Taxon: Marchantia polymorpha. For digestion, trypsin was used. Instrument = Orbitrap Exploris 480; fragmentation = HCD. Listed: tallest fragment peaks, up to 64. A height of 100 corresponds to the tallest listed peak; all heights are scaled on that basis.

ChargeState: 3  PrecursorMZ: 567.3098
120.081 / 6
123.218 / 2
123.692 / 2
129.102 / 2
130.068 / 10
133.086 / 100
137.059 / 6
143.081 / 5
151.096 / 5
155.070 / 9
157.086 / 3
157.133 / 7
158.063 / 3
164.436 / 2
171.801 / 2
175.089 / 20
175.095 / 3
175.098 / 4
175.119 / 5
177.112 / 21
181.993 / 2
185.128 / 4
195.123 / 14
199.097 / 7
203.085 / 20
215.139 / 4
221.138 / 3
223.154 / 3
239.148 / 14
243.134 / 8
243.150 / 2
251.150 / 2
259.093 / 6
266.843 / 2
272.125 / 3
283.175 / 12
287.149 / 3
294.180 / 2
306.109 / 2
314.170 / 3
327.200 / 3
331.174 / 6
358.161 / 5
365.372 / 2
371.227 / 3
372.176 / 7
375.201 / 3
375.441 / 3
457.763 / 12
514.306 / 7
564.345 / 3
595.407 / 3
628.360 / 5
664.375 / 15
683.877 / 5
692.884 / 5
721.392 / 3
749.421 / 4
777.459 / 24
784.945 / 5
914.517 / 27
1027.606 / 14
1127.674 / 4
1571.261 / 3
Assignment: MALEEVLHLQTIFR (confidence 99%)
PTMs: none
Calculated mass: 1698.9127 Da
Mass error: -3.0 ppm
Explained intensity: 37%
Bond coverage: 9 of 13
Neutral mass: 1698.908 Da
Stretches of unproven order: E5-V6, Q10-F13
Annotation:
120.081 / 6 "F immonium"
123.218 / 2 "?"
123.692 / 2 "?"
129.102 / 2 "?"
130.068 / 10 "?"
133.086 / 100 "?"
137.059 / 6 "?"
143.081 / 5 "?"
151.096 / 5 "?"
155.070 / 9 "?"
157.086 / 3 "?"
157.133 / 7 "?"
158.063 / 3 "?"
164.436 / 2 "?"
171.801 / 2 "?"
175.089 / 20 "a2"
175.095 / 3 "?"
175.098 / 4 "?"
175.119 / 5 "y1"
177.112 / 21 "?"
181.993 / 2 "?"
185.128 / 4 "?"
195.123 / 14 "?"
199.097 / 7 "?"
203.085 / 20 "b2"
215.139 / 4 "?"
221.138 / 3 "?"
223.154 / 3 "?"
239.148 / 14 "?"
243.134 / 8 "?"
243.150 / 2 "?"
251.150 / 2 "?"
259.093 / 6 "?"
266.843 / 2 "?"
272.125 / 3 "?"
283.175 / 12 "?"
287.149 / 3 "?"
294.180 / 2 "?"
306.109 / 2 "?"
314.170 / 3 "internal ALE"
327.200 / 3 "?"
331.174 / 6 "?"
358.161 / 5 "internal EEV"
365.372 / 2 "?"
371.227 / 3 "?"
372.176 / 7 "internal LEE"
375.201 / 3 "?"
375.441 / 3 "?"
457.763 / 12 "y7++"
514.306 / 7 "y8++"
564.345 / 3 "?"
595.407 / 3 "?"
628.360 / 5 "y10++"
664.375 / 15 "y5"
683.877 / 5 "y11-H2O++"
692.884 / 5 "y11++"
721.392 / 3 "?"
749.421 / 4 "y12++"
777.459 / 24 "y6"
784.945 / 5 "y13++"
914.517 / 27 "y7"
1027.606 / 14 "y8"
1127.674 / 4 "?"
1571.261 / 3 "?"